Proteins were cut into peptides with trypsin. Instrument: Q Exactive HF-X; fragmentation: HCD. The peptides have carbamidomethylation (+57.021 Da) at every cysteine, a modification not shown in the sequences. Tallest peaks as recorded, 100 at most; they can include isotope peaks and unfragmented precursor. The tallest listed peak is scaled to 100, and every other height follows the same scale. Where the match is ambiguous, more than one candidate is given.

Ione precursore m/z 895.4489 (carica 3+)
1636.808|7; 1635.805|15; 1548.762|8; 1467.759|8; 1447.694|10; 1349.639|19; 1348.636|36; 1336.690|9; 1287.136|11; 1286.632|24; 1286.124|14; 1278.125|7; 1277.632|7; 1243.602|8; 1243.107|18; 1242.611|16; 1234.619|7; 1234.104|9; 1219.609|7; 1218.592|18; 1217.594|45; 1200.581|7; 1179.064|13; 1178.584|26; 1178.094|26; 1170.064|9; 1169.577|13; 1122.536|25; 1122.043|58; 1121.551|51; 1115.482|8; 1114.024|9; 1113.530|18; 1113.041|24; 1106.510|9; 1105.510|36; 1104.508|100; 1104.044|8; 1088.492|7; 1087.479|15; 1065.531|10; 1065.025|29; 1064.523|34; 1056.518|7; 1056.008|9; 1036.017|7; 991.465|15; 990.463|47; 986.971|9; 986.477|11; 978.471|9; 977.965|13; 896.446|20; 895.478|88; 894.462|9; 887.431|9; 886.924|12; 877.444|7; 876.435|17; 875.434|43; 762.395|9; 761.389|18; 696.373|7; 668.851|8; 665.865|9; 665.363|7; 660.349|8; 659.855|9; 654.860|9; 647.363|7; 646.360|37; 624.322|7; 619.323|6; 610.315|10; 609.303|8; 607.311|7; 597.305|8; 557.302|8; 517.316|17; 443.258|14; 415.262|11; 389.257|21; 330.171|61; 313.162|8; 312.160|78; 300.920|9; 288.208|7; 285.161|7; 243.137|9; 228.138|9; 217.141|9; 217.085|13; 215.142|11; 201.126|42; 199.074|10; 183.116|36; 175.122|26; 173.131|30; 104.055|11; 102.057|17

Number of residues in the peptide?
Number of residues: 24.

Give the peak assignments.
| m/z | ion |
|---|---|
| 102.057 | imm(E) |
| 104.055 | imm(M) |
| 173.131 | a2 |
| 175.122 | y1 |
| 183.116 | b2-H2O |
| 199.074 | internal SE-H2O |
| 201.126 | b2 |
| 215.142 | internal TL |
| 217.085 | internal SE |
| 228.138 | internal LN |
| 243.137 | internal EL |
| 285.161 | internal LNG |
| 288.208 | y2 |
| 312.160 | b3-H2O |
| 313.162 | b3-H2O M+1 |
| 330.171 | b3 |
| 389.257 | y3 |
| 415.262 | a4 |
| 443.258 | b4 |
| 517.316 | y4 |
| 557.302 | b5 |
| 609.303 | y10²⁺ |
| 610.315 | b12-H2O²⁺ |
| 619.323 | b12²⁺ |
| 646.360 | y5 |
| 647.363 | y5 M+1 |
| 659.855 | b13-H2O²⁺ |
| 668.851 | b13²⁺ |
| 696.373 | b7-NH3 |
| 761.389 | y6 |
| 762.395 | y6 M+1 |
| 875.434 | y7 |
| 876.435 | y7 M+1 |
| 877.444 | y7 M+2 |
| 886.924 | y15²⁺ |
| 887.431 | y15²⁺ M+1 |
| 977.965 | y17-NH3²⁺ |
| 978.471 | y17-NH3²⁺ M+1 |
| 986.477 | y17²⁺ |
| 986.971 | y17²⁺ M+1 |
| 990.463 | y8 |
| 991.465 | y8 M+1 |
| 1036.017 | y18²⁺ |
| 1056.008 | y19-NH3²⁺ |
| 1056.518 | y19-NH3²⁺ M+1 |
| 1064.523 | y19²⁺ |
| 1065.025 | y19²⁺ M+1 |
| 1065.531 | y19²⁺ M+2 |
| 1087.479 | y9-NH3 |
| 1088.492 | y9-NH3 M+1 |
| 1104.508 | y9 |
| 1105.510 | y9 M+1 |
| 1106.510 | y9 M+2 |
| 1113.041 | y20-NH3²⁺ |
| 1121.551 | y20²⁺ |
| 1122.043 | y20²⁺ M+1 |
| 1122.536 | y20²⁺ M+2 |
| 1169.577 | y21-NH3²⁺ |
| 1178.094 | y21²⁺ |
| 1200.581 | y10-NH3 |
| 1217.594 | y10 |
| 1218.592 | y10 M+1 |
| 1234.104 | y22-NH3²⁺ |
| 1242.611 | y22²⁺ |
| 1243.107 | y22²⁺ M+1 |
| 1243.602 | y22²⁺ M+2 |
| 1286.124 | y23²⁺ |
| 1286.632 | y23²⁺ M+1 |
| 1287.136 | y23²⁺ M+2 |
| 1336.690 | b13 |
| 1348.636 | y11 |
| 1349.639 | y11 M+1 |
| 1447.694 | y12 |
| 1467.759 | b14 |
| 1548.762 | y13 |
| 1635.805 | y14 |
| 1636.808 | y14 M+1 |

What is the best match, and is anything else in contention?
LSELNGVQAHSTVMLNDNDEQTLR
Probability correct: 99%